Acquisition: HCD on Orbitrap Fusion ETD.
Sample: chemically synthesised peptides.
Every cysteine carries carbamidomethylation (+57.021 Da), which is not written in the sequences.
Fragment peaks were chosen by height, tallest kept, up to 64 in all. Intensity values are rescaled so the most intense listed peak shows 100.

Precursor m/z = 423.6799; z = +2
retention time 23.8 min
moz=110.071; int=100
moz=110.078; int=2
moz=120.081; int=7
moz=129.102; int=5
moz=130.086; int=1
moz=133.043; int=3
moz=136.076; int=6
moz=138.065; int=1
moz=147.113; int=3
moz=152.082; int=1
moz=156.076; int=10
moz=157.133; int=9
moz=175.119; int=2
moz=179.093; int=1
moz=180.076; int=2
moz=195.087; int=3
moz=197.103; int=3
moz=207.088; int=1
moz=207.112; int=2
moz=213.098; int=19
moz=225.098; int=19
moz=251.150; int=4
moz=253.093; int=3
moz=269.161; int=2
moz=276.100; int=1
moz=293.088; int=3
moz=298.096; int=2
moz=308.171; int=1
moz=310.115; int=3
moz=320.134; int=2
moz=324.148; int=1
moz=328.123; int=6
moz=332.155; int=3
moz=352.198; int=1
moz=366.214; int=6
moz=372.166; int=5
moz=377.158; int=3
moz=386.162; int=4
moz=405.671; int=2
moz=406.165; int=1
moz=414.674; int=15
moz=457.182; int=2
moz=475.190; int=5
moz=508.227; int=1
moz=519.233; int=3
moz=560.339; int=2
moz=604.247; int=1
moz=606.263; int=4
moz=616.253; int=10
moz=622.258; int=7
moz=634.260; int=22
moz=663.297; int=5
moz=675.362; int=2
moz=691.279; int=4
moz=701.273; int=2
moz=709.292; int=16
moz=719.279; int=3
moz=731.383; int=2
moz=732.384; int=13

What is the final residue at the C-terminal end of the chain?
G = glycine.

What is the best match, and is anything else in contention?
1. HSFFDHG | 0.99

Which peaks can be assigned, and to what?
imm. H 110.07, imm. F 120.08, y2-18 195.09, a2 197.10, b2-18 207.09, y2 213.10, b2 225.10, internal DH 253.09, y3-18 310.12, y3 328.12, b3 372.17, b6-18(2+) 377.16, b6(2+) 386.16, precursor-18(2+) 414.67, y4-18 457.18, y4 475.19, b4 519.23, y5-18 604.25, a5 606.26, b5-18 616.25, y5 622.26, b5 634.26, y6-18 691.28, y6 709.29